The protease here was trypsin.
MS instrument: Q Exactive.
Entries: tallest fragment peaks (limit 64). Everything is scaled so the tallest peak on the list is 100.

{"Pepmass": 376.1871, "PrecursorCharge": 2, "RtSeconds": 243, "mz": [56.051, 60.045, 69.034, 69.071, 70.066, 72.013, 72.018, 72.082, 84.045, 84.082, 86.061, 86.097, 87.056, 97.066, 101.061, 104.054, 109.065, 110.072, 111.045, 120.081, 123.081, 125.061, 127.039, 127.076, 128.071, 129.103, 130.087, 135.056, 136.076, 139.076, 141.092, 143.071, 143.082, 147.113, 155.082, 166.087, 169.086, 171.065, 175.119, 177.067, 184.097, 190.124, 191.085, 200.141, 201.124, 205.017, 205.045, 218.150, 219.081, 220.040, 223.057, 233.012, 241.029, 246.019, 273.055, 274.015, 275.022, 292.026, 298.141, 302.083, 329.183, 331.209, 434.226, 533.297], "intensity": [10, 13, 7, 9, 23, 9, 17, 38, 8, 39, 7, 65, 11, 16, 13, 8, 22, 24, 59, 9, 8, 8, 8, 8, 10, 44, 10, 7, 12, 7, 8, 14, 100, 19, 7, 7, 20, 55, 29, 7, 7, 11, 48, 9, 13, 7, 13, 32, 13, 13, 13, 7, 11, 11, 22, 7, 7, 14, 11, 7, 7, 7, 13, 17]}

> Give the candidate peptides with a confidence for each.
SMVSEAK
Chance of being right: 0.95

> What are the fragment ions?
a1 60.045
immonium V 72.082
immonium E-H2O 84.045
immonium K-NH3 84.082
immonium M 104.054
y1-H2O 129.103
y1-NH3 130.087
y1 147.113
a2 191.085
y2-H2O 200.141
y2-NH3 201.124
y2 218.150
b2 219.081
y3-H2O 329.183
y4 434.226
y5 533.297